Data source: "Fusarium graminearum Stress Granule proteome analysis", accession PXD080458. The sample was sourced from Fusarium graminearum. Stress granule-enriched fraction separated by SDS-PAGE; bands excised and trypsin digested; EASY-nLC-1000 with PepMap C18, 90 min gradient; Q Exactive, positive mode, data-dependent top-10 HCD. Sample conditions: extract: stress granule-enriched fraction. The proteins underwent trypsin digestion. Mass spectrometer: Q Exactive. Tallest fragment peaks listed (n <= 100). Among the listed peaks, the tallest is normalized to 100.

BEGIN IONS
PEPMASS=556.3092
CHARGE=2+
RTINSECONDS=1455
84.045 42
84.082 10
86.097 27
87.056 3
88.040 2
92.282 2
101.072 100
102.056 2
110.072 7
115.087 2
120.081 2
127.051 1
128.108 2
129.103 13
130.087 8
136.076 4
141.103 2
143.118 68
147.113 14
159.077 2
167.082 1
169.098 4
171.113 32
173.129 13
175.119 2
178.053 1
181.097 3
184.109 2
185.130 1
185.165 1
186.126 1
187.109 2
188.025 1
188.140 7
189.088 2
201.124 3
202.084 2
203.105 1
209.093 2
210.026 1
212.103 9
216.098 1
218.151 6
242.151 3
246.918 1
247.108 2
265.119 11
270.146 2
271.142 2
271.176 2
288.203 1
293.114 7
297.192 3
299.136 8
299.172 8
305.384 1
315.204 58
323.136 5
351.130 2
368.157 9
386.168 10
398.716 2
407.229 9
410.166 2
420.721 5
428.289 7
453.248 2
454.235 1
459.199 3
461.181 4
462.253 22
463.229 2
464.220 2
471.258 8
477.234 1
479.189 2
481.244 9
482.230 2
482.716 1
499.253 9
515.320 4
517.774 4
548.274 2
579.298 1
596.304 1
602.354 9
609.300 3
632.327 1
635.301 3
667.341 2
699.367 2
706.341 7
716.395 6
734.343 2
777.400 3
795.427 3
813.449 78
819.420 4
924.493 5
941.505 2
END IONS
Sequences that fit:
1. GLQPNSSLPAK (99%)
Mods: none
Molecular formula: C48H82N14O16
Precursor error: +0.5 ppm
Explained intensity: 77%
Bonds covered: 9 of 10
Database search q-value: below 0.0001
Taxon: Gibberella zeae
Fragment assignments: 147.11 is y1; 218.15 is y2; 315.20 is y3; 428.29 is y4; 515.32 is y5; 602.35 is y6; 716.40 is y7; 813.45 is y8; 407.23 is y8++; 941.51 is y9; 471.26 is y9++; 171.11 is b2; 299.17 is b3; 129.10 is y1-H2O; 130.09 is y1-NH3; 201.12 is y2-NH3; 297.19 is y3-H2O; 699.37 is y7-NH3; 398.72 is y8-NH3++; 462.25 is y9-H2O++; 143.12 is a2; 271.18 is a3; 141.10 is int(PA-CO); 169.10 is int(PA); 184.11 is int(PN-CO); 202.08 is int(NS); 212.10 is int(PN); 242.15 is int(LQ); 299.14 is int(PNS); 386.17 is int(PNSS); 453.25 is int(LQPN); 499.25 is int(PNSSL); 596.30 is int(PNSSLP); 84.05 is imm. Q-NH3; 84.08 is imm. K-NH3; 86.10 is imm. L/I; 87.06 is imm. N; 101.07 is imm. Q